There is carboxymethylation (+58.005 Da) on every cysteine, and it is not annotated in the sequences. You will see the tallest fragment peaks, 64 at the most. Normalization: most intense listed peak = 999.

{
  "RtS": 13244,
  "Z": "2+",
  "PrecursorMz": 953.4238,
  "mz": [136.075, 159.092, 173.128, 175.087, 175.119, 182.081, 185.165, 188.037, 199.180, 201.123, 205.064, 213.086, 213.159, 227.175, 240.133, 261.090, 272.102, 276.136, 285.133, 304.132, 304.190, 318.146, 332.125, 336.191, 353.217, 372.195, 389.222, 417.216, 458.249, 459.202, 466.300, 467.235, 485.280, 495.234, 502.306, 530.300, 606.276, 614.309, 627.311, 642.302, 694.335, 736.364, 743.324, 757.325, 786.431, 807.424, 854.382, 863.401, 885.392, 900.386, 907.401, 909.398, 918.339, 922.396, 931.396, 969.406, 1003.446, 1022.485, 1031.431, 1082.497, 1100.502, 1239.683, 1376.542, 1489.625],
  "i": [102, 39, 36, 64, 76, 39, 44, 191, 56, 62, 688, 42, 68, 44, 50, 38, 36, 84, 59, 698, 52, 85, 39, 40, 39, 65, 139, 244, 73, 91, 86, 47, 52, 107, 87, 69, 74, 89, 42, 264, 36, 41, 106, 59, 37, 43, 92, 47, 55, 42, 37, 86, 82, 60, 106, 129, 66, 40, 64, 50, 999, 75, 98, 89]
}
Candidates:
- GM[Oxidation]VLLCDPPYHFPDDL, very strong
Formula: C86H124N18O27S2; Calculated monoisotopic mass: 1904.8325 Da; Mass error: +0.3 ppm; Bonds covered: 7 of 15; Neutral mass: 1904.833 Da; Peptide ends: one end was not made by the enzyme
Peak identities: {"imm Y": 136.075, "internal-VL-CO": 185.165, "internal-LL-CO": 199.180, "b2": 205.064, "internal-DP": 213.086, "internal-VL": 213.159, "internal-LL": 227.175, "b3-CH4SO": 240.133, "a3": 276.136, "internal-HF": 285.133, "b3": 304.132, "b4-CH4SO": 353.217, "a4": 389.222, "b4": 417.216, "b5-CH4SO": 466.300, "internal-PPYH": 495.234, "a5": 502.306, "b5": 530.300, "y5": 606.276, "b6-CH4SO": 627.311, "internal-PPYHF": 642.302, "internal-PYHFPD": 757.325, "y8": 1003.446, "y9-H2O": 1082.497, "y9": 1100.502, "y11": 1376.542, "y12": 1489.625}

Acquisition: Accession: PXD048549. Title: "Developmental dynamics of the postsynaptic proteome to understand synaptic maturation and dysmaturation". The study's record names Callithrix jacchus and Mus musculus. Experimental condition: health: normal; time: adult; extract: postsynaptic density fraction. Protease: trypsin. These are HCD spectra acquired on Q Exactive HF-X.